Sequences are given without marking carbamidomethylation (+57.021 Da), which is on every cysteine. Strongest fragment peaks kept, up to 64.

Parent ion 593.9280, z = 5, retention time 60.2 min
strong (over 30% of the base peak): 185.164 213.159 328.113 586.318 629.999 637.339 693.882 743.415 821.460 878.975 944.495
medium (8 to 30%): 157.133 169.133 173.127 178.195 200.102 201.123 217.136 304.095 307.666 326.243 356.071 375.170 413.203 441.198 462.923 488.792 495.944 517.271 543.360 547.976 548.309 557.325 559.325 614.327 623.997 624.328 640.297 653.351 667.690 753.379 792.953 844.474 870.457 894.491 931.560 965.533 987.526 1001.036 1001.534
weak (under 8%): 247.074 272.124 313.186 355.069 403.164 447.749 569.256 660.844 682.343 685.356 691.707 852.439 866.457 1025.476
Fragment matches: a2 185.16, int. GAA 200.10, b2 213.16, int. MD 247.07, int. DGV 272.12, int. MDG 304.10, int. IGAA 313.19, b3 326.24, int. PDD 328.11, int. MDGV 403.16, int. LPDD 441.20, y11 3+ 462.92, y8 2+ 488.79, y12 3+ 495.94, y14 3+ 547.98, y14 3+ M+1 548.31, y9 2+ 557.33, int. PDDIGA 569.26, y15 3+ 586.32, y16 3+ 630.00, y10 2+ 637.34, b6 653.35, y17 3+ 667.69, y11 2+ 693.88, y12 2+ 743.42, y13 2+ 792.95, y14 2+ 821.46, y15-NH3 2+ 870.46, y15 2+ 878.98, b9 894.49, y16 2+ 944.50, b10 965.53, y17 2+ 1001.04, y17 2+ M+1 1001.53
Possible identities:
#1 VILPDDIGAALMDGVVLCHLANHIRPR (confidence 90%)
Modifications: only the fixed ones; Precursor mass error: +8.3 ppm; Bonds covered: 14 of 26; Species: Homo sapiens; Measured neutral mass: 2964.604 Da; Order taken from the database: V1-I2, P4-D6, I7-A9, L20-R27

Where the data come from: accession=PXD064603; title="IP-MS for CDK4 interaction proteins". This one is from Homo sapiens. Digest: trypsin. The instrument in this experiment was Orbitrap Fusion Lumos; ions were fragmented by HCD.